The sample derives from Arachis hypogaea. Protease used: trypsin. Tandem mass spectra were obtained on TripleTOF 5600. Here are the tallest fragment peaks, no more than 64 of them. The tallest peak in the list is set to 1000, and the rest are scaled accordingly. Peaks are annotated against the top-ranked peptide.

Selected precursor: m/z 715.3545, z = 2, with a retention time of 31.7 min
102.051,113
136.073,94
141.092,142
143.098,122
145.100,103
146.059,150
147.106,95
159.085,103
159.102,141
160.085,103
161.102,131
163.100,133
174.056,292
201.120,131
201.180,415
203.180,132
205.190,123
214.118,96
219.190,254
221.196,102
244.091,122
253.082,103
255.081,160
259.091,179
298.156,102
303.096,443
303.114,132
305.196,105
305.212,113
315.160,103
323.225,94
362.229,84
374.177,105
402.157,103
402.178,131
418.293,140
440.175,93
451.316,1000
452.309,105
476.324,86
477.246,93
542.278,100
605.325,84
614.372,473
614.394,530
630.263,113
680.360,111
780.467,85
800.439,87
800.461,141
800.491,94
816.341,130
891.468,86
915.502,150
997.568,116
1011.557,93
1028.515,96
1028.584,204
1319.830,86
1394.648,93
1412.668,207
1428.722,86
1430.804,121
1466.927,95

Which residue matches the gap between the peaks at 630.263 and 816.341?
Measured gap 186.078 versus residue mass 186.079: a match to tryptophan (W).

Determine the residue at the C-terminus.
K (lysine).

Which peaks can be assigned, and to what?
* 451.316 = y1
* 614.372 = y2
* 800.461 = y3
* 174.056 = b1
* 303.096 = b2
* 630.263 = b5
* 816.341 = b6
* 374.177 = a3
* 136.073 = immonium Y
* 305.212 = cleaved tag

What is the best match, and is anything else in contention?
[Acetyl]-MEVNNWYK[iTRAQ8plex]
Probability correct: 99%

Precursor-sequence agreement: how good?
Calculation gives m/z 715.3580, hence an error of -4.9 ppm.

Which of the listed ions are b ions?
b1, b2, b5 and b6.

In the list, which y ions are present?
y1, y2 and y3.

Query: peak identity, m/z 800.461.
Assignment for m/z 800.461: y3, i.e. the last 3 residues (WYK), charge 1+.